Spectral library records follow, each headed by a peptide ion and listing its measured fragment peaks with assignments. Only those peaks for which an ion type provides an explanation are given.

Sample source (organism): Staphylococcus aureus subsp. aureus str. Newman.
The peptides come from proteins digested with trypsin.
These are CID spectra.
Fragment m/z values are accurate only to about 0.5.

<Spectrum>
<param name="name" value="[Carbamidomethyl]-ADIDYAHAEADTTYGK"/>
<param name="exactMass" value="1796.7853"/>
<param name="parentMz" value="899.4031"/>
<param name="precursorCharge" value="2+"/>
<masses>357.17 367.25 468.19 472.15 546.77 569.29 607.35 618.30 635.22 664.00 684.45 689.35 706.38 721.28 755.39 768.87 778.00 815.34 835.44 843.40 844.47 884.44 885.41 890.50 914.43 955.46 956.48 1043.44 1044.47 1074.40 1092.53 1093.53 1114.48 1163.53 1164.53 1229.50 1230.55 1326.72 1327.67 1413.68 1431.73 1441.76 1442.74 1576.67 1577.69 1594.80 1669.64</masses>
<heights>5 7 8 26 9 33 5 7 13 13 8 9 10 13 27 6 100 11 19 37 7 38 9 14 14 60 15 21 7 5 91 26 9 55 21 45 12 24 11 10 8 17 11 6 7 11 5</heights>
<ion>"b3" "y3" "y4" "b4" "y10^2" "y5" "a5" "b5-NH3" "b5" "y12^2" "y6" "b6-NH3" "b6" "y13^2" "y7" "y14-H2O^2" "y14^2" "a7" "y15^2" "b7" "b7+i" "y8" "y8+i" "p-H2O^2" "b8" "y9" "y9+i" "b9" "b9+i" "y10-H2O" "y10" "y10+i" "b10" "y11" "y11+i" "b11" "b11+i" "y12" "y12+i" "b13-H2O" "b13" "y13" "y13+i" "b14-H2O" "b14-NH3" "b14" "y15"</ion>
</Spectrum>
Assignment confidence: 85%